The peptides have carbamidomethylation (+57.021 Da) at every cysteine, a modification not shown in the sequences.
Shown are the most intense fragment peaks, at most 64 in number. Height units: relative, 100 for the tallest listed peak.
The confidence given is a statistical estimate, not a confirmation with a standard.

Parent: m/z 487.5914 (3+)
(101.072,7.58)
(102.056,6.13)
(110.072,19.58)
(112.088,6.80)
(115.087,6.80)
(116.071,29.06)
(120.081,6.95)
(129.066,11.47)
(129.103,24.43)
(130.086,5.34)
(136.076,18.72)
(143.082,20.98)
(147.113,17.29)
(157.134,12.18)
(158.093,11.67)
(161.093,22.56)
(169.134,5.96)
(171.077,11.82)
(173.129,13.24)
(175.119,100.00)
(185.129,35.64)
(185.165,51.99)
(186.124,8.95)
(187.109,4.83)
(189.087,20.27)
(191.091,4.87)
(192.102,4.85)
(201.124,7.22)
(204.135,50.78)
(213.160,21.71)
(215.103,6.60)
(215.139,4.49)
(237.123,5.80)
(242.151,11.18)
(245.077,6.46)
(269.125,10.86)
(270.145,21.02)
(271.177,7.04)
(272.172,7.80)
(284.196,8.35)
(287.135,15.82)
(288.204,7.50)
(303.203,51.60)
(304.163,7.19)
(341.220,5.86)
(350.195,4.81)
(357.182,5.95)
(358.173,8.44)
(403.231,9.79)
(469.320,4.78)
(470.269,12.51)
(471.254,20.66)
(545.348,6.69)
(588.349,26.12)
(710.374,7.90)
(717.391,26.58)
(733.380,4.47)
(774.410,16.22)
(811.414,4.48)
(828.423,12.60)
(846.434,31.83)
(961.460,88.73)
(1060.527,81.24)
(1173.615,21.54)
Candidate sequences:
1) STVIVDEEGKVER, probability 99%
Molecular formula: C61H105N17O24; Calculated mass: 1459.7518 Da; Precursor mass error: +0.4 ppm; Matched intensity: 57%; Measured neutral mass: 1459.752 Da
Annotated peaks: 102.056 = imm(E); 112.088 = imm(R-NH3); 158.093 = y1-NH3; 161.093 = a2; 171.077 = b2-H2O; 173.129 = int TV-CO; 175.119 = y1; 185.165 = int VI-CO; 186.124 = int GK; 187.109 = int VD-CO; 189.087 = b2; 201.124 = int TV; 213.160 = int VI; 215.103 = int VD; 245.077 = int DE; 270.145 = b3-H2O; 287.135 = y2-NH3; 304.163 = y2; 350.195 = y6-H2O^2; 403.231 = y3; 588.349 = y5; 717.391 = y6; 828.423 = y7-H2O; 846.434 = y7; 961.460 = y8; 1060.527 = y9; 1173.615 = y10

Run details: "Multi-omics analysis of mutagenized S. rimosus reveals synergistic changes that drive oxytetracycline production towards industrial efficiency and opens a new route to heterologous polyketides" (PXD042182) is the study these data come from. Sample: Streptomyces rimosus subsp. rimosus. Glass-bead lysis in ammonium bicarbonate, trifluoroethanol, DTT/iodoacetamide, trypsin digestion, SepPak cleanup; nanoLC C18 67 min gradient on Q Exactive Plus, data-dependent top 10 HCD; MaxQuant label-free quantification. Digested with trypsin. Peaks come from MaxQuant's processed lists, in which most multiply charged fragments are given as 1+.